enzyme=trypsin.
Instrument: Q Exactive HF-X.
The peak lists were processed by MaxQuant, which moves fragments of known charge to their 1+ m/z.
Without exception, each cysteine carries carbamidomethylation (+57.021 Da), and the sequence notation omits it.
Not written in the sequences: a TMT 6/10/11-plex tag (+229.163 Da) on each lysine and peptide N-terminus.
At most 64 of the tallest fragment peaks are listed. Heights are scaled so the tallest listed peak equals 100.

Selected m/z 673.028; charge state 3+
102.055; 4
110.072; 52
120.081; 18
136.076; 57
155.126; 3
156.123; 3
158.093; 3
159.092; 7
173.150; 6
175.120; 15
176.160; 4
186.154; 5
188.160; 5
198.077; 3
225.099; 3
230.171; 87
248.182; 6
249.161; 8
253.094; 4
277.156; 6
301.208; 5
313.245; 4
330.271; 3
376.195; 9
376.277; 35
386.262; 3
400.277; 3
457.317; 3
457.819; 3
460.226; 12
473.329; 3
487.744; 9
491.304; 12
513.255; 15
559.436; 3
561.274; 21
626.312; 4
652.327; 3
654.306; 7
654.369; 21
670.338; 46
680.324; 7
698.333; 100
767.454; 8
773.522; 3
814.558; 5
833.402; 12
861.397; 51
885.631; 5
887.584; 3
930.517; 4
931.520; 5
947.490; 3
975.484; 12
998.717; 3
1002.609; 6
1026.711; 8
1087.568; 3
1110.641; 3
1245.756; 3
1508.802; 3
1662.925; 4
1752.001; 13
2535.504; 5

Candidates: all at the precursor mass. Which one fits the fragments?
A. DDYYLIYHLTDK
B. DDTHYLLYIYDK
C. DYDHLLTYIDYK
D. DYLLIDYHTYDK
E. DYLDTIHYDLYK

B
Tally of matched b and y ions: 3 for A, 11 for B, 5 for C, 3 for D and 4 for E.

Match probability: 99%
Peak labels:
376.277: y1
491.304: y2
654.369: y3
767.454: y4
930.517: y5
460.226: b2
561.274: b3
698.333: b4
861.397: b5
487.744: b6^2+
1087.568: b7
680.324: b4-H2O
670.338: a4
833.402: a5
249.161: YL-CO internal
277.156: YL internal
110.072: imm. H
136.076: imm. Y
230.171: cleaved tag